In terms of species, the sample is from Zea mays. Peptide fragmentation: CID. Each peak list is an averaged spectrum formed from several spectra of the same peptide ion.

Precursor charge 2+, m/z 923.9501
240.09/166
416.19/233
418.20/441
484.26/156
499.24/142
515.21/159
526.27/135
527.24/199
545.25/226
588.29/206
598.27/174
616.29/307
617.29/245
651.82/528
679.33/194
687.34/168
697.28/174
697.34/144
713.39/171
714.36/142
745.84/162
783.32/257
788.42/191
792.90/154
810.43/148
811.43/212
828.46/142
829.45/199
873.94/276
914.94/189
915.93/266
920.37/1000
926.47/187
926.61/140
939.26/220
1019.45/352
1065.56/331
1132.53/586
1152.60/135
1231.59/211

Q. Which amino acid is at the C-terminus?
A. Arginine, written R.

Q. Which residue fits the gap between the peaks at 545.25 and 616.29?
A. With a residue mass of 71.04, alanine (A) matches the gap of 71.04.

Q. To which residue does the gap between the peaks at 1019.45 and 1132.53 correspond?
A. Between the peaks lies a gap of 113.08, matching leucine or isoleucine (L/I), for which the residue mass is 113.08.

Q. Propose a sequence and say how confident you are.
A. TGSIDAAVLVHSYDNER (confident)

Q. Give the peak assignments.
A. 920.37 y7; 1132.53 y9; 651.82 y11++; 418.20 y3; 1019.45 y8; 616.29 b7; 783.32 y6; 617.29 b7 isotope; 545.25 b6; 1231.59 y10; 588.29 a7; 527.24 b6-H2O; 914.94 p-H2O++; 598.27 b7-H2O; 687.34 y12++; 515.21 y4-H2O; 810.43 b9-H2O; 697.34 b8-H2O; 828.46 b9

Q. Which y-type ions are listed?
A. y3, y6, y7, y8, y9, y10, y11 and y12.

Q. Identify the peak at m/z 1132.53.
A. The peak at m/z 1132.53 is y9: the last 9 residues (LVHSYDNER), charge 1+.

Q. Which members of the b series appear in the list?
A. b6, b7 and b9.